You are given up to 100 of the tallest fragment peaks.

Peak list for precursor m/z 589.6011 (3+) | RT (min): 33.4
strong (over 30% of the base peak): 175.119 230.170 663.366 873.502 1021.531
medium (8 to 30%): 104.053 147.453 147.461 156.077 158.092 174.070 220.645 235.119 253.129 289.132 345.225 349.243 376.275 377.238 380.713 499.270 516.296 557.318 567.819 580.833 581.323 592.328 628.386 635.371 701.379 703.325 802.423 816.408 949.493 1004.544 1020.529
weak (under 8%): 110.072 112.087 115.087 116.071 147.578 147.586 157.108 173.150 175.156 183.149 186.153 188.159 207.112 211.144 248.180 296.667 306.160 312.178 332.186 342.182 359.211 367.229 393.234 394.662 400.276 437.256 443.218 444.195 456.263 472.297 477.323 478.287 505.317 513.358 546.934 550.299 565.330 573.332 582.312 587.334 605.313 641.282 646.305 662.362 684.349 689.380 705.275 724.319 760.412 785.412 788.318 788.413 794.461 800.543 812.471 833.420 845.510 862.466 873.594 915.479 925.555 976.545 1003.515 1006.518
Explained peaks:
* 175.119 = y1
* 312.178 = y2
* 443.218 = y3
* 705.275 = y5
* 646.305 = b3
* 703.325 = b4
* 816.408 = b5
* 915.479 = b6
* 157.108 = y1-H2O
* 158.092 = y1-NH3
* 641.282 = y5-CH4SO
* 788.318 = y6-CH4SO
* 788.413 = a5
* 104.053 = immonium M
* 110.072 = immonium H
* 112.087 = immonium R-NH3
* 230.170 = whole tag
Sequences that fit:
- [TMT6plex]-DWDGIVM[Oxidation]M[Oxidation]DMHR 95%
Error: +1.5 ppm
Explained intensity: 25%
Precursor neutral mass: 1765.781 Da
Stretches of unproven order: D1-D3, M8-D9

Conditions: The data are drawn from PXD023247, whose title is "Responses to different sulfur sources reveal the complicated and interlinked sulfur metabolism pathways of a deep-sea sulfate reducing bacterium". The sample was sourced from Oceanidesulfovibrio marinus. Conditions of this sample: run type: fraction series; strain: CS1; material: cells. The digestion used trypsin. Fragmentation: HCD; instrument: Q Exactive Plus.